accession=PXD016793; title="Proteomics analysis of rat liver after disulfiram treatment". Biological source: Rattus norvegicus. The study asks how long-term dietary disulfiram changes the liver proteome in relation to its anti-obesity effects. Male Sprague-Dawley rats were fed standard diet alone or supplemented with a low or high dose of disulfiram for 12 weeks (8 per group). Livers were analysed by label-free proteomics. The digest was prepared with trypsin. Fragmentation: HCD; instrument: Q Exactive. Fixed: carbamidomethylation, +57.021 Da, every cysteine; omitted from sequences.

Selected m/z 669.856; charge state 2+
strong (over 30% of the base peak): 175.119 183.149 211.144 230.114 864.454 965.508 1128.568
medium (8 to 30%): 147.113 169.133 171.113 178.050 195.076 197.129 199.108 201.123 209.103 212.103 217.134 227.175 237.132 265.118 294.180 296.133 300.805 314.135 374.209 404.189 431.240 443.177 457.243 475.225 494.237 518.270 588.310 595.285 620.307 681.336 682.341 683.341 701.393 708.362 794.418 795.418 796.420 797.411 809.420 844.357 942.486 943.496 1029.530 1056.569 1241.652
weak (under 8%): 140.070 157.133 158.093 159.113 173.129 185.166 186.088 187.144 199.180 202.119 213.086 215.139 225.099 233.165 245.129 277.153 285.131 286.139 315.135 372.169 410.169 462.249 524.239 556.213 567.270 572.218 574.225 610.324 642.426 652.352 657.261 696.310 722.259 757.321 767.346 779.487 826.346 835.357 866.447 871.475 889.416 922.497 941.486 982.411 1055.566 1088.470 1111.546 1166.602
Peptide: PLYTYLIAGGDR (prob. 99%)
Modifications: none | Molecular formula: C62H95N15O18 | Intensity explained: 43% | Backbone bonds with an ion: 9 of 11 | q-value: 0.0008 | Protein: Glucokinase regulatory protein (Gckr, Q07071) | Protein positions: 132-143 | Order taken from the database: G9-D11
Interpreted peaks:
mz,ion
158.093,y1-17
175.119,y1
183.149,a2
186.088,AGG internal
199.180,LI-28 internal
211.144,b2
227.175,LI internal
265.118,YT internal
277.153,LY internal
374.209,b3
404.189,y4
457.243,b4-18
475.225,y5
588.310,y6
620.307,b5-18
701.393,y7
864.454,y8
965.508,y9
1111.546,y10-17
1128.568,y10
1241.652,y11